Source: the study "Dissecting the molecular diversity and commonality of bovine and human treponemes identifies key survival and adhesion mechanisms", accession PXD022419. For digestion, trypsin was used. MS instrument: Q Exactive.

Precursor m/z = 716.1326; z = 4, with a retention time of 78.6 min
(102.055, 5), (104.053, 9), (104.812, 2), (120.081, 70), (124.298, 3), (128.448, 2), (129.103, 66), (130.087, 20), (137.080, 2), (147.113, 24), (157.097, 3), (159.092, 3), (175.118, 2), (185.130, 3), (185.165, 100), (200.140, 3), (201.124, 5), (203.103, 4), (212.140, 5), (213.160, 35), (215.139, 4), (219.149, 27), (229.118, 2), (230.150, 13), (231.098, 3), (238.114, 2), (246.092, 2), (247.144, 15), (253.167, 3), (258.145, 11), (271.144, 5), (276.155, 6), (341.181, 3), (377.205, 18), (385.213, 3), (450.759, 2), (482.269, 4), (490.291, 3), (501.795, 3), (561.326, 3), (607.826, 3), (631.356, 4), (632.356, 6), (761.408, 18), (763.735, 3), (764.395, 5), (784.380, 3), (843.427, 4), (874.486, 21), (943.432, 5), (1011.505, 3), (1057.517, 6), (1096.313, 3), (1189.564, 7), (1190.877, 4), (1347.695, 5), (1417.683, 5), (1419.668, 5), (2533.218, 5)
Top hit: IVFVDIRPDTMNIDETKIEAAITEK (probable)
Mods: none
Chemical formula: C126H209N31O42S
Calculated monoisotopic mass: 2860.4892 Da
Precursor mass error: +4.2 ppm
Bonds covered: 11 of 24
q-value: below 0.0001
Stretches of unproven order: I1-V2, F3-I13, D14-T16
Fragment annotation:
(102.055, 5) [immonium E], (104.053, 9) [immonium M], (104.812, 2) [n/a], (120.081, 70) [immonium F], (124.298, 3) [n/a], (128.448, 2) [n/a], (129.103, 66) [y1-H2O], (130.087, 20) [y1-NH3], (137.080, 2) [n/a], (147.113, 24) [y1], (157.097, 3) [n/a], (159.092, 3) [n/a], (175.118, 2) [n/a], (185.130, 3) [int(AI)], (185.165, 100) [a2], (200.140, 3) [n/a], (201.124, 5) [int(DI-CO)], (203.103, 4) [int(ET-CO)], (212.140, 5) [int(TK-H2O)], (213.160, 35) [b2], (215.139, 4) [int(IT)], (219.149, 27) [int(VF-CO)], (229.118, 2) [int(DI)], (230.150, 13) [int(TK)], (231.098, 3) [int(ET)], (238.114, 2) [n/a], (246.092, 2) [int(MN)], (247.144, 15) [int(VF)], (253.167, 3) [n/a], (258.145, 11) [y2-H2O], (271.144, 5) [n/a], (276.155, 6) [y2], (341.181, 3) [n/a], (377.205, 18) [y3], (385.213, 3) [n/a], (450.759, 2) [n/a], (482.269, 4) [n/a], (490.291, 3) [y4], (501.795, 3) [y9++], (561.326, 3) [y5], (607.826, 3) [y11-H2O++], (631.356, 4) [n/a], (632.356, 6) [y6], (761.408, 18) [y7], (763.735, 3) [n/a], (764.395, 5) [n/a], (784.380, 3) [n/a], (843.427, 4) [n/a], (874.486, 21) [y8], (943.432, 5) [n/a], (1011.505, 3) [n/a], (1057.517, 6) [n/a], (1096.313, 3) [n/a], (1189.564, 7) [n/a], (1190.877, 4) [n/a], (1347.695, 5) [y12], (1417.683, 5) [n/a], (1419.668, 5) [n/a], (2533.218, 5) [n/a]